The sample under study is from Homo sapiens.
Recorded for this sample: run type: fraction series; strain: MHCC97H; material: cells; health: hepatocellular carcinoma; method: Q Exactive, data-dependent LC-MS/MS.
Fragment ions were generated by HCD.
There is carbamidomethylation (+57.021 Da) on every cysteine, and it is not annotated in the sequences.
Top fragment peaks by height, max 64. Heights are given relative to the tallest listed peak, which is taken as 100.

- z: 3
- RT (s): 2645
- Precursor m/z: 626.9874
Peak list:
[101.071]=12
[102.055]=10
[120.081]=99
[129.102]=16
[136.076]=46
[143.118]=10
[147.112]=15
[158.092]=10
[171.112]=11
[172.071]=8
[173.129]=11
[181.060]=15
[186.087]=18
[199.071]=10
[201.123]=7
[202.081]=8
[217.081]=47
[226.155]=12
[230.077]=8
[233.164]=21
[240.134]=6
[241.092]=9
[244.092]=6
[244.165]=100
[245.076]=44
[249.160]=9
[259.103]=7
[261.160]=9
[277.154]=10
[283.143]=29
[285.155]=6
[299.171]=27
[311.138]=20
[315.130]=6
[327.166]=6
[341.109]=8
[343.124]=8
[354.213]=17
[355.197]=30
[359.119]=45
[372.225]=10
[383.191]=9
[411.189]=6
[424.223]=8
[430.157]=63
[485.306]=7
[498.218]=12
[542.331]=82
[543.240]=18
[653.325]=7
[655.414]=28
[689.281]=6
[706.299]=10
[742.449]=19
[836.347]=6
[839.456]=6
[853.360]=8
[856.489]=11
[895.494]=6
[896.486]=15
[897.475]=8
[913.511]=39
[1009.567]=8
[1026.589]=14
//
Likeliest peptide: DENAIYFLGNSLGLQPK - 0.90
Calculated monoisotopic mass: 1877.9523 Da
Precursor mass error: -6.4 ppm
Matched intensity: 92%
Backbone bonds with an ion: 15 of 16
Protein's organism: Homo sapiens
Neutral mass: 1877.940 Da
Residues whose order the peaks leave open: D1-E2
Annotation:
244.165  y2
120.081  imm. F
542.331  y5
430.157  b4
217.081  a2
136.076  imm. Y
359.119  b3
245.076  b2
913.511  y9
355.197  y3-NH3
283.143  int YF-CO
655.414  y6
299.171  int NAI
233.164  int FL-CO
311.138  int YF
742.449  y7
186.087  int NA
543.240  b5
354.213  y3-H2O
129.102  y1-H2O
896.486  y9-NH3
147.112  y1
1026.589  y10
101.071  imm. Q
226.155  y2-H2O
173.129  int SL-CO
856.489  y8
171.112  int LG
706.299  b6
372.225  y3
158.092  int NA-CO
277.154  int IY
102.055  imm. E
143.118  int LG-CO
261.160  int FL
249.160  int IY-CO
241.092  int GNS-H2O
424.223  int IYF
853.360  b7
202.081  int NS
341.109  b3-H2O
172.071  int GN
1009.567  y10-NH3
485.306  y4
259.103  int GNS
201.123  int SL
895.494  y9-H2O
689.281  b6-NH3
836.347  b7-NH3
285.155  int LGN
839.456  y8-NH3
244.092  int EN
315.130  int ENA